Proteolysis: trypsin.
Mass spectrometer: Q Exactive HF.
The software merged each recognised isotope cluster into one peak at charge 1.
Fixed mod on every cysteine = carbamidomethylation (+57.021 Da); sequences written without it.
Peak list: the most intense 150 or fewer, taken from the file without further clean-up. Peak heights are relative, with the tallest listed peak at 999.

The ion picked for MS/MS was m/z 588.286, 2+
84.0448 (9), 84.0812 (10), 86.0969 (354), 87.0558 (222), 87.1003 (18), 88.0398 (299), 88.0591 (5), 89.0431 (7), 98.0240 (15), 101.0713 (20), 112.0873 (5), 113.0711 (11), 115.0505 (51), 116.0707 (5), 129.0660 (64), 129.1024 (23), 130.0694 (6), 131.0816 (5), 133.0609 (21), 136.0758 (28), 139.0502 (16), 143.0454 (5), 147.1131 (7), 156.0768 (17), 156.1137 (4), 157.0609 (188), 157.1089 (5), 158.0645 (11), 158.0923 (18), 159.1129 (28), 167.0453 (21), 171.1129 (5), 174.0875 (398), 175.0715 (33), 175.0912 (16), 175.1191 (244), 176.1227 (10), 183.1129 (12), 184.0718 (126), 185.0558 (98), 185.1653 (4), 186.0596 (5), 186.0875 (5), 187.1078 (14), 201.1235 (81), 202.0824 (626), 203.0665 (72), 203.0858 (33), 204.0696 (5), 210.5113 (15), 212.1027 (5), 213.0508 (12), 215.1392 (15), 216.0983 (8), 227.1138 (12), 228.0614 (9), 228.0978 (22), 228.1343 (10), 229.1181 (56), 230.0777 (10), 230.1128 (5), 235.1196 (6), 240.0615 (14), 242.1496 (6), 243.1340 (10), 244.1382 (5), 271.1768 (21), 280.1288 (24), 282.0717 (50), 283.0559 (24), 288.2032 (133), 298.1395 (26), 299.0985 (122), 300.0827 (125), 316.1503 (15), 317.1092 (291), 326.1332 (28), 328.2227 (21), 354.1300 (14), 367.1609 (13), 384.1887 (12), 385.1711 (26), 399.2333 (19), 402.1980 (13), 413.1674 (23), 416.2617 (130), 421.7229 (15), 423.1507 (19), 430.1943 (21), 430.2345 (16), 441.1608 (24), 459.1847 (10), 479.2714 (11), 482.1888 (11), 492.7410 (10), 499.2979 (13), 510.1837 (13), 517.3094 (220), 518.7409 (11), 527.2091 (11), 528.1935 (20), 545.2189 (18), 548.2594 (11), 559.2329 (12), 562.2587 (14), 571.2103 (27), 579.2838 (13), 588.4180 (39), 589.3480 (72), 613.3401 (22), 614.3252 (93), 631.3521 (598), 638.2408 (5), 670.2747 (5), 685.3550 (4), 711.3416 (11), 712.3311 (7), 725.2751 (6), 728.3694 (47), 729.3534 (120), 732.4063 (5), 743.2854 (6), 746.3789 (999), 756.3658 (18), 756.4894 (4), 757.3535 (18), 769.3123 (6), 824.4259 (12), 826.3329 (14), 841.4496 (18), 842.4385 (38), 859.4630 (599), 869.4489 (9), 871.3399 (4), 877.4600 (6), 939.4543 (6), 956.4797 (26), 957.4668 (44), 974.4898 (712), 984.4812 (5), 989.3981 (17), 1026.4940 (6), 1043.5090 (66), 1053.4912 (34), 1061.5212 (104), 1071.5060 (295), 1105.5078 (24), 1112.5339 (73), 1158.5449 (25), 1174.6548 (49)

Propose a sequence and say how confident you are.
#1 NSDLDNTQIR (confidence 99%)

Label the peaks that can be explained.
746.38	y6
974.49	y8
202.08	b2
859.46	y7
631.35	y5
174.09	a2
86.10	Imm-L/I
88.04	Imm-D
317.11	b3
175.12	y1
87.06	a1
517.31	y4
288.20	y2
416.26	y3
184.07	b2-H2O
300.08	b3-NH3
299.10	b3-H2O
729.35	y6-NH3
1061.52	y9
185.06	b2-NH3
614.33	y5-NH3
201.12	internal DL-CO
203.07	internal SD
1043.51	y9-H2O
229.12	internal DL
728.37	y6-H2O
957.47	y8-NH3
842.44	y7-NH3
203.09	b2 13C
175.07	internal SD-CO
956.48	y8-H2O
298.14	internal SDL-H2O
413.17	b4-NH3
613.34	y5-H2O
430.19	b4
271.18	y2-NH3
101.07	Imm-Q
528.19	b5-NH3
399.23	y3-NH3
87.10	Imm-L/I 13C
158.09	y1-NH3
545.22	b5
841.45	y7-H2O
175.09	a2 13C
430.23	y7++
316.15	internal SDL
421.72	y7-NH3++
579.28	prec-H2O++
402.20	a4
499.30	y4-H2O
527.21	b5-H2O
176.12	y1 13C
459.18	internal DNTQ
230.08	internal DN
84.04	Imm-Q-NH3
216.10	internal NT
89.04	Imm-D 13C
743.29	b7-NH3
242.15	internal QI
157.11	y1-H2O
112.09	Imm-R-NH3
88.06	a1 13C
204.07	internal SD 13C
186.06	b2-NH3 13C
212.10	internal TQ-H2O
230.11	internal TQ
871.34	b8-NH3

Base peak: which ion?
The peak at m/z 746.3789 is y6: the last 6 residues (DNTQIR), charge 1+.

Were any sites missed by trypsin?
Zero.